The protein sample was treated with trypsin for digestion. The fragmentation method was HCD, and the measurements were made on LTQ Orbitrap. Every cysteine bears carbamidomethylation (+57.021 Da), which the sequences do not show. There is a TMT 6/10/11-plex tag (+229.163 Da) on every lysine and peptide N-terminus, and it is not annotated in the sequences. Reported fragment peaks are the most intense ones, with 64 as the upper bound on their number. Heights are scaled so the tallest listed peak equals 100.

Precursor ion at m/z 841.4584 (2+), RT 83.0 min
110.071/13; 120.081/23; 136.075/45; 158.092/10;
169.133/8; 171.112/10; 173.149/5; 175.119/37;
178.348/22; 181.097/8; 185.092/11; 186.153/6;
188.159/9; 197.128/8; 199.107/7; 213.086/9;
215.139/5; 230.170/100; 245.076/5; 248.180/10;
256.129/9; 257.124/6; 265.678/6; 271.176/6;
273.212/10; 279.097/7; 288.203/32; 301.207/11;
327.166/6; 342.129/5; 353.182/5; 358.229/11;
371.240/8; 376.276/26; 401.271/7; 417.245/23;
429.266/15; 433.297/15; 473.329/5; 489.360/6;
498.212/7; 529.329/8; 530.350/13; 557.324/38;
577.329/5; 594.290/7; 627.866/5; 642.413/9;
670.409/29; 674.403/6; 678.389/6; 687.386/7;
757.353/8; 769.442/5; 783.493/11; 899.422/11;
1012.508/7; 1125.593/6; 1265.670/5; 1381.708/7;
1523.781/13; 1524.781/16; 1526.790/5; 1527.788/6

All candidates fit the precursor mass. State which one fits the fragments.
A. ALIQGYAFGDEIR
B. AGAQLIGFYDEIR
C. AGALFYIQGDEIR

(B)
Count of matched b and y ions: 6 for A, 14 for B and 8 for C.

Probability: 0.99
Annotated peaks: 120.081 -> F immonium, 136.075 -> Y immonium, 158.092 -> y1-NH3, 171.112 -> internal IG, 175.119 -> y1, 230.170 -> cleaved tag, 245.076 -> internal DE, 257.124 -> internal GAQ, 271.176 -> y2-NH3, 273.212 -> a1, 279.097 -> internal YD, 288.203 -> y2, 301.207 -> b1, 358.229 -> b2, 401.271 -> a3, 417.245 -> y3, 429.266 -> b3, 529.329 -> a4, 557.324 -> b4, 642.413 -> a5, 670.409 -> b5, 783.493 -> b6, 899.422 -> y7, 1012.508 -> y8, 1125.593 -> y9, 1265.670 -> b10, 1381.708 -> y12